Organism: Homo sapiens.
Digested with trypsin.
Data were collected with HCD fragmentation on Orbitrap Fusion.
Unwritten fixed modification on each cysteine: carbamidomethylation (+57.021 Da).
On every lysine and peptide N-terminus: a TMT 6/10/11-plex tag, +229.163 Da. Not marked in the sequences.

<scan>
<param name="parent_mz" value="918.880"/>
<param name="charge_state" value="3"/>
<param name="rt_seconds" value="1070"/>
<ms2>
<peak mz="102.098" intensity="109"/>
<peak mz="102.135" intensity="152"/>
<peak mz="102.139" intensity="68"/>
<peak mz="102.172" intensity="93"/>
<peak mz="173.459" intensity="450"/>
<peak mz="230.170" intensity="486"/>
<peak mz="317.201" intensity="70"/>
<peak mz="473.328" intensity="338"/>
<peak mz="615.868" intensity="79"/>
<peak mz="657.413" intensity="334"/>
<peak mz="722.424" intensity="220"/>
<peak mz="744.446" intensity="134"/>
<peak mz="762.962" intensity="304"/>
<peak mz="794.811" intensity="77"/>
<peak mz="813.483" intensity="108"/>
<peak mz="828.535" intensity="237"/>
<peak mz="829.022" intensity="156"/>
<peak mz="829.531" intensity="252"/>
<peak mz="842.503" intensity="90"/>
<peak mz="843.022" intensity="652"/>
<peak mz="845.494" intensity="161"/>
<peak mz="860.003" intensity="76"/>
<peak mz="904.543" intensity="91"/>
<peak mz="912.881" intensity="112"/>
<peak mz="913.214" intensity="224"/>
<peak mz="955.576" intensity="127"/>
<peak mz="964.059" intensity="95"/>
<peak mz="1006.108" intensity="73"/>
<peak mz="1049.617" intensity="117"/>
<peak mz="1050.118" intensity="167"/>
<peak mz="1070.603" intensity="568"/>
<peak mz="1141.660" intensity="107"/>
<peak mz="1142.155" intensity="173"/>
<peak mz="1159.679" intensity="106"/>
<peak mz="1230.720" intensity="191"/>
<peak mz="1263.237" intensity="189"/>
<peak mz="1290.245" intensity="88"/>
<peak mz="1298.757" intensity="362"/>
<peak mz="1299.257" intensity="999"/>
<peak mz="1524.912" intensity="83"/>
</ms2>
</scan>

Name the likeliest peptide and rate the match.
SGPKPFSAPKPQTSPSPK 99%

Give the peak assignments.
| m/z | ion |
|---|---|
| 473.328 | y2 +PK |
| 657.413 | y4 +PS |
| 744.446 | y5 +S |
| 845.494 | y6 +T |
| 1070.603 | y8 +PQ |
| 1524.912 | y10 +PK |
| 762.962 | y10 2+ |
| 964.059 | y14 2+ |
| 813.483 | y17 3+ +GPK |
| 317.201 | b1 +S |
| 828.535 | b4 +GPK |
| 1159.679 | b7 +PFS |
| 1230.720 | b8 +A |
| 615.868 | b8 2+ |
| 843.022 | b10 2+ +PK |
| 955.576 | b12 2+ +PQ |
| 1006.108 | b13 2+ +T |
| 1049.617 | b14 2+ +S |
| 1141.660 | b16 2+ +PS |
| 912.881 | precursor-H2O 3+ |
| 913.214 | precursor-NH3 3+ |
| 230.170 | intact tag |
| 1050.118 | b14 2+ isotope |
| 1142.155 | b16 2+ isotope |